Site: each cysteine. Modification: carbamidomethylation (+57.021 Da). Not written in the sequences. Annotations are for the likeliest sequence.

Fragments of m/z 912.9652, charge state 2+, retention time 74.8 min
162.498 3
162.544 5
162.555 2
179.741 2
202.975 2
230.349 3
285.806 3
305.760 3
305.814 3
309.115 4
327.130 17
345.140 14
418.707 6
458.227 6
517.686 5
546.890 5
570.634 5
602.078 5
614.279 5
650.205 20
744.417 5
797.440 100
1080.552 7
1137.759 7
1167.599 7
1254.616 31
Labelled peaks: b3-H2O at 327.130, b3 at 345.140, b4 at 458.227, y7 at 797.440, y10 at 1080.552, y11 at 1167.599, y12 at 1254.616
Proposed peptide: ESQLISSPADPPVEVEK (highly likely, 90%)
Calculated monoisotopic mass: 1823.9153 Da; Precursor mass error: +0.3 ppm; Matched intensity: 66%; Backbone bonds with an ion: 6 of 16; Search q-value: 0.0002; Source protein: Rab proteins geranylgeranyltransferase component A 2-like (LOC113070060, A0A6P6MR30); Neutral mass: 1823.916 Da; Order not fixed by the main ion series: E1-Q3, P8-D10, P11-K17

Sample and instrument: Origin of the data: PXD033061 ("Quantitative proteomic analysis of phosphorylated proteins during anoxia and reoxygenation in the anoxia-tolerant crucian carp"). Sample species: Carassius carassius. Experimental condition: material: brain; extract: phosphopeptides (TiO2 enrichment). Enzyme: trypsin. The data come from Q Exactive.